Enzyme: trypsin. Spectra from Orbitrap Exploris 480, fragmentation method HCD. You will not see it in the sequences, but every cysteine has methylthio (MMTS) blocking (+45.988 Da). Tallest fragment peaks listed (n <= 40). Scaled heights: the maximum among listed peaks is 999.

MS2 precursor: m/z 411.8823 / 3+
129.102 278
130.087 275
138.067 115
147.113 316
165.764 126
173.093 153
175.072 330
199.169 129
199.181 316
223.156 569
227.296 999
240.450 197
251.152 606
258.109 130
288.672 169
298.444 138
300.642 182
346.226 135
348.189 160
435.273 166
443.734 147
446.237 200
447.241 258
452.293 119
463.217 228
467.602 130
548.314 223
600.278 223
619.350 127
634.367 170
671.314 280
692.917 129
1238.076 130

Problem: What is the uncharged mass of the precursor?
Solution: 1232.625 Da = 3 × (m/z − 1.00728).

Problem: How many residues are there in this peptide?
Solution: Peptide length = 12 residues.

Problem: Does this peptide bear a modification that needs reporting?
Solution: Affirmative: deamidation on N8.

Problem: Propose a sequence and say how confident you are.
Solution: HLIAQAHN(deam)GSGK
Match probability: 0.99
Other possibilities: nothing close

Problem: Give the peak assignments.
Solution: 147.11: y1, 348.19: y4, 463.22: y5, 600.28: y6, 300.64: y6++, 671.31: y7, 251.15: b2, 435.27: b4, 634.37: b6, 443.73: b8++, 129.10: y1-H2O, 130.09: y1-NH3, 346.23: b3-H2O, 223.16: a2

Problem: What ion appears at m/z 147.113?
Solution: The ion y1 gives the peak at m/z 147.113; it corresponds to the last residue (K), charge 1+.

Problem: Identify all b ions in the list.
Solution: b2, b4, b6 and b8.